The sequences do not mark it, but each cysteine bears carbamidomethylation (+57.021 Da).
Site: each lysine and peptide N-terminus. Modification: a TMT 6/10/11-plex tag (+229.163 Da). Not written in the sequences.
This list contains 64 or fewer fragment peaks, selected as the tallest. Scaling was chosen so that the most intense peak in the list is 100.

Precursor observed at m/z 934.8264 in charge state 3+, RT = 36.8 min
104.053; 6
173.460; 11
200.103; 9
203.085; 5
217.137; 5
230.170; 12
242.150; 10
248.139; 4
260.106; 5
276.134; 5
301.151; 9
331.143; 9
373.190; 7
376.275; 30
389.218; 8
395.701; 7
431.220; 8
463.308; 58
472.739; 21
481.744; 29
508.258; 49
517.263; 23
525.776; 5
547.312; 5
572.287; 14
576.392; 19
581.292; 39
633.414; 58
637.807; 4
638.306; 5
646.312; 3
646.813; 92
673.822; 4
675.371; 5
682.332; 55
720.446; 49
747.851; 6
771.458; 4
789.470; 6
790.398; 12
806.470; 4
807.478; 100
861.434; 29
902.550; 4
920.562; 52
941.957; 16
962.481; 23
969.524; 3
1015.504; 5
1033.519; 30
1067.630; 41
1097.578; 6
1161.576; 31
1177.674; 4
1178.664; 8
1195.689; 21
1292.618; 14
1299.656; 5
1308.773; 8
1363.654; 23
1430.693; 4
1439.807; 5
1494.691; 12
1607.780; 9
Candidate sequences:
#1 VAM[+15.9949]QDATAQMAMLQFISSGLSK (99%)
Elemental formula: C115[13C]8H206N28[15N]2O37S3
Theoretical neutral mass: 2801.4531 Da
Precursor error: +1.5 ppm
Matched intensity: 66%
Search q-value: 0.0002
Taxon: Homo sapiens
Observed mass: 2801.457 Da
Order taken from the database: V1-M3
Peak annotations: 807.478 [y6] | 463.308 [y2] | 633.414 [y4] | 920.562 [y7] | 720.446 [y5] | 1067.630 [y8] | 1161.576 [b9] | 376.275 [y1] | 1033.519 [b8] | 861.434 [b6] | 962.481 [b7] | 1363.654 [b11] | 1195.689 [y9] | 576.392 [y3] | 1292.618 [b10] | 230.170 [intact tag] | 790.398 [b5] | 1494.691 [b12] | 242.150 [int(LQ)] | 331.143 [int(AQM)] | 1607.780 [b13] | 301.151 [int(TAQ)] | 200.103 [int(AQ)] | 1308.773 [y10] | 389.218 [int(LQF)] | 1178.664 [y9-NH3] | 373.190 [int(MLQ)] | 104.053 [immonium M] | 789.470 [y6-H2O] | 1097.578 [b9-CH4SO] | 1299.656 [b11-CH4SO] | 203.085 [int(MA)] | 547.312 [b3] | 276.134 [int(QF)] | 1439.807 [y11] | 675.371 [b4] | 260.106 [int(QM)] | 1015.504 [b8-H2O] | 1177.674 [y9-H2O] | 1430.693 [b12-CH4SO] | 902.550 [y7-H2O] | 248.139 [int(QF-CO)] | 969.524 [b8-CH4SO]

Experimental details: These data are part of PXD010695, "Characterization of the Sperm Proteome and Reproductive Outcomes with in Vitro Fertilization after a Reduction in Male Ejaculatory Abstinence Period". The analysed material came from Homo sapiens. The sample: material: sperm from semen; clinical group: normal. Peptides were produced with trypsin as the protease. Fragment spectra were generated by HCD and measured on Orbitrap Fusion.